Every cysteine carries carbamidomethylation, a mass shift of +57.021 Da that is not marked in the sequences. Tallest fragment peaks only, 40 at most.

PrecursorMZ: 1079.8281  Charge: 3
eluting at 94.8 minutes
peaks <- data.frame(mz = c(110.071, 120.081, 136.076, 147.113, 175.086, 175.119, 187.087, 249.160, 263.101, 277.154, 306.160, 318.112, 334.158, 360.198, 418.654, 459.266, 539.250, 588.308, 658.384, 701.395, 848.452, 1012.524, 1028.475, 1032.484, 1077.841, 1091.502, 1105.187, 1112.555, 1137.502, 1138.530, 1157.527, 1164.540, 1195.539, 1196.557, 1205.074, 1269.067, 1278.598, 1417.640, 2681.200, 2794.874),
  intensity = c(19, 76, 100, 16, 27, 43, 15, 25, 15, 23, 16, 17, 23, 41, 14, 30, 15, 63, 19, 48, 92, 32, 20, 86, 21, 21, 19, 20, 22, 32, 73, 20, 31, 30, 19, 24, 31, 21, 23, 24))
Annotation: 175.119 (y1 +R), 360.198 (y3 +NA), 459.266 (y4 +V), 588.308 (y5 +E), 701.395 (y6 +I), 848.452 (y7 +F), 1028.475 (b10), 1157.527 (b11 +E), 1196.557 (y20-H2O²⁺), 110.071 (imm. H), 120.081 (imm. F), 136.076 (imm. Y)
Proposed sequence: HVGYENAGTVEFLCDESGNFYFIEVNAR
Estimated confidence: high, 90%
Formula: C144H205N37O47S; Precursor error: +3.6 ppm; Matched intensity: 49%; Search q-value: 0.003; From protein: Pyruvate carboxylase (Pcb, Q0E9E2); Species: Drosophila melanogaster; Observed mass: 3236.462 Da

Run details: Sample origin: Drosophila melanogaster. Digestion enzyme: trypsin. The data come from Q Exactive.